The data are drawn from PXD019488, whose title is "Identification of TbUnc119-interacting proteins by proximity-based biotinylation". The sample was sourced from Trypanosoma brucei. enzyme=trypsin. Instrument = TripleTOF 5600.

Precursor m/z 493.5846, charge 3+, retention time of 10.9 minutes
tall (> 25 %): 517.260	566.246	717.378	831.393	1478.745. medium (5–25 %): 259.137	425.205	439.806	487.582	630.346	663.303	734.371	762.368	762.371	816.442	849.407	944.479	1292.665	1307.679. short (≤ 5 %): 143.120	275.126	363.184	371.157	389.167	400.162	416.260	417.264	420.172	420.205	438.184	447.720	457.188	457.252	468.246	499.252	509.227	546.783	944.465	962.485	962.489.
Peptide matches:
#1 HHYAGPVSIPGSEK - 0.99
Molecular formula: C66H99N19O20
Error: +0.4 ppm
Explained intensity: 87%
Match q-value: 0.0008
Observed mass: 1477.732 Da
Identified fragments:
y5++	259.137
b2	275.126
y3	363.184
PGSE internal	371.157
b3-H2O	420.172
y4	420.205
b8++	425.205
b3	438.184
y9++	457.252
precursor-H2O+++	487.582
y5-H2O	499.252
b4	509.227
y5	517.260
b5	566.246
y6	630.346
b6	663.303
y7	717.378
a7	734.371
b7	762.368
y8	816.442
b8-H2O	831.393
b8	849.407
b9-H2O	944.479
b9	962.485
precursor	1478.745